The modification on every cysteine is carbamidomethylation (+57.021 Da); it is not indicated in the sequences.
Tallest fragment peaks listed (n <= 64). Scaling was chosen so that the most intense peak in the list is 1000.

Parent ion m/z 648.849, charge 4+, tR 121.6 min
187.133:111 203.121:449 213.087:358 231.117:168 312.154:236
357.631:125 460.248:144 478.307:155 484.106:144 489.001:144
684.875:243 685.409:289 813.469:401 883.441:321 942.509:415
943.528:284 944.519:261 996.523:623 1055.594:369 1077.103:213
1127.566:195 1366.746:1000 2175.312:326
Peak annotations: 203.121 (a2) | 213.087 (internal PD) | 231.117 (b2) | 312.154 (internal PDV) | 685.409 (y5) | 813.469 (y6) | 942.509 (y7) | 1055.594 (y8) | 1366.746 (y11)
Matches:
- VMAENNRLNALPDVLEQFIHLR (prob. 90%)
Molecular formula: C114H186N34O33S
Explained intensity: 53%
Cleavages seen: 6 of 21
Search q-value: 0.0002
Measured neutral mass: 2591.367 Da

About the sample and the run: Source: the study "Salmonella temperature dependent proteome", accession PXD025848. This sample is of Salmonella enterica subsp. enterica serovar Typhimurium str. 14028S origin. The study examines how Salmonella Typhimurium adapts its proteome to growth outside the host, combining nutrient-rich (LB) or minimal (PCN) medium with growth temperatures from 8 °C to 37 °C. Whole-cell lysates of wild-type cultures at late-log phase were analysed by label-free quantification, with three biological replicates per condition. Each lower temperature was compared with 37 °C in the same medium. Recorded for this sample: strain: 14028s (NCTC 12023); genotype: wild type; material: whole cell lysate; treatment: growth temperature 20 °C; medium: LB medium. Cleavage enzyme: trypsin. Analysis was carried out on Q Exactive.